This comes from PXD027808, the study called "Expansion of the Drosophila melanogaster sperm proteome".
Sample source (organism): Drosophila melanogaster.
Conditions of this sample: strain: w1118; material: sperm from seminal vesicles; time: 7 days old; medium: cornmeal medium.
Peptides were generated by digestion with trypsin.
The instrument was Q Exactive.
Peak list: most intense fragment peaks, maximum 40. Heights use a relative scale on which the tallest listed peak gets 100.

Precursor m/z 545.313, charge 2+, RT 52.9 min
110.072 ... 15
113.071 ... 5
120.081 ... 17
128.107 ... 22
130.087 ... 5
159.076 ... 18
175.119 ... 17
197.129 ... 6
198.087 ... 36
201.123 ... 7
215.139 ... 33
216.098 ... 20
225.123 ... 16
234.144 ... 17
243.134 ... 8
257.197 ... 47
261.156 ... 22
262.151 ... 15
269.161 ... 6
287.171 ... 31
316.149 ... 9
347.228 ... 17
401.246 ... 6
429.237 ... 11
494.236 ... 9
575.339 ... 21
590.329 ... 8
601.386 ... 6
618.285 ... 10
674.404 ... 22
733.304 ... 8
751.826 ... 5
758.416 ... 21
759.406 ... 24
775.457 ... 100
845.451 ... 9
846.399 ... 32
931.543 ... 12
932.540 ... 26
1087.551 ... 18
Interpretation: ASGVTVDIISK - near certain
Share of listed intensity explained: 39%
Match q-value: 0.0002
Taxon: Drosophila melanogaster
Order taken from the database: A1-S2, D7-I8, S10-K11
What each peak is:
* 130.087 = y1-NH3
* 159.076 = b2
* 198.087 = b3-H2O
* 216.098 = b3
* 234.144 = y2
* 316.149 = internal-TVD
* 347.228 = y3
* 429.237 = internal-TVDI
* 575.339 = y5
* 674.404 = y6
* 775.457 = y7
* 931.543 = y9